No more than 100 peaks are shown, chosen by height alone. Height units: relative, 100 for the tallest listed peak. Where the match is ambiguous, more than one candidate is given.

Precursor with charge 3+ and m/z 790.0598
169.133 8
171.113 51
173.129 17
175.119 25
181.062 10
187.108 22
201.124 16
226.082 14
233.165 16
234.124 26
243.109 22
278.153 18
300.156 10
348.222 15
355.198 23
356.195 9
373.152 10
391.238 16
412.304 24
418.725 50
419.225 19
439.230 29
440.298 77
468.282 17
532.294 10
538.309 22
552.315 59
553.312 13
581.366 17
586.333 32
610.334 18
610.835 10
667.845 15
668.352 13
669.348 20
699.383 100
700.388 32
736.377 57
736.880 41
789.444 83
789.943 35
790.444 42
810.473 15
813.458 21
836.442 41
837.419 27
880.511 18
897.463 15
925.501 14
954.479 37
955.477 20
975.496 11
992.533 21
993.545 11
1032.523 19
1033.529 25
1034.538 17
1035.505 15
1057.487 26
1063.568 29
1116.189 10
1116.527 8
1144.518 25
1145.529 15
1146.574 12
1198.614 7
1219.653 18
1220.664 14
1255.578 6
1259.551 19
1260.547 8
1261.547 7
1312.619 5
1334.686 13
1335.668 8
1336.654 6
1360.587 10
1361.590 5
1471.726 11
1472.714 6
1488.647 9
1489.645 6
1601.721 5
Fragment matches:
  278.15 y2
  391.24 y3
  538.31 y4
  669.35 y5
  897.46 y7
  954.48 y8
  1057.49 y9
  1144.52 y10
  1259.55 y11
  1360.59 y12
  1488.65 y14
  1601.72 y15
  171.11 b2
  300.16 b3
  880.51 b8
  1471.73 b15
  355.20 internal PEK
  468.28 internal PEKI
  581.37 internal PEKII
  955.48 y8 13C
  1145.53 y10 13C
  1260.55 y11 13C
  1261.55 y11 13C2
  1361.59 y12 13C
  1489.65 y14 13C
Top hit: GLEPEKIIGATDSCGDLMFLMK
Estimated confidence: 99%
Formula: C103H170N24O33S3 | Calculated monoisotopic mass: 2367.1524 Da | Precursor error: +2.2 ppm | Cleavages seen: 14 of 21 | Organism: Mus musculus | Order not fixed by the main ion series: G1-L2, P4-I7, G9-A10, D16-L17, M21-K22

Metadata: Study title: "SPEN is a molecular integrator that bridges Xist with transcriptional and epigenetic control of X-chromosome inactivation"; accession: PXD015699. Biological source: Mus musculus. Sample conditions: material: nuclear extract; extract: GFP-trap immunoprecipitate. Proteolysis was carried out with trypsin. Run on Q Exactive HF-X, fragmented with HCD.